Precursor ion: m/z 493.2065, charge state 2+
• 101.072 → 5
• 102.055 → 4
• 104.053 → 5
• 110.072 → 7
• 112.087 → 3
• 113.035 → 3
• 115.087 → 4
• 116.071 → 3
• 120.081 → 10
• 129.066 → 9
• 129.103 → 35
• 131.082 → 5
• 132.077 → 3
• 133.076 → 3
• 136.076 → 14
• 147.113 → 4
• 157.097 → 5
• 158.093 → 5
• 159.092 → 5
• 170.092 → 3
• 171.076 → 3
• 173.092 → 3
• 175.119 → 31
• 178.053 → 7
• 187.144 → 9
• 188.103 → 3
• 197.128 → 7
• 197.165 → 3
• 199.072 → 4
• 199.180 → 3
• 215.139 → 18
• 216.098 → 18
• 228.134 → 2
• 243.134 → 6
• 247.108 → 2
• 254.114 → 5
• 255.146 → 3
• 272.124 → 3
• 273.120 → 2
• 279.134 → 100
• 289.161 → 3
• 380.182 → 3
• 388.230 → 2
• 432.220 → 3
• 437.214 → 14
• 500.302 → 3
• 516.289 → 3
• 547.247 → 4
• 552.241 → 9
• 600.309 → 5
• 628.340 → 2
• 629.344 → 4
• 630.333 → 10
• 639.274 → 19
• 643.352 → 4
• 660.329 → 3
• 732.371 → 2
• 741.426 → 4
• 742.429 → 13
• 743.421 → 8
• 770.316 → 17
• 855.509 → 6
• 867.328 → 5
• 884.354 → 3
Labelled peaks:
175.119	y1
639.274	y5
216.098	b2
770.316	y6
437.214	y3
120.081	immonium F
552.241	y4
158.093	y1-NH3
104.053	immonium M
867.328	y7-NH3
199.072	b2-NH3
112.087	immonium R-NH3
188.103	a2
884.354	y7
273.120	y2-NH3
Call: TNMSDFDR
Estimated confidence: confident, 99%
Competing matches: none in contention
Formula: C39H60N12O16S | Monoisotopic mass: 984.3971 Da | Error: +1.4 ppm | Bond coverage: 6 of 7

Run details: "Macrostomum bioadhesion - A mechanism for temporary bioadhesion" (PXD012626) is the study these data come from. Organism of origin: Macrostomum lignano. Recorded for this sample: strain: DV1; material: tail tissue; extract: deglycosylated. Proteolysis: trypsin. The peptide ions were fragmented by HCD; the mass spectrometer was Q Exactive.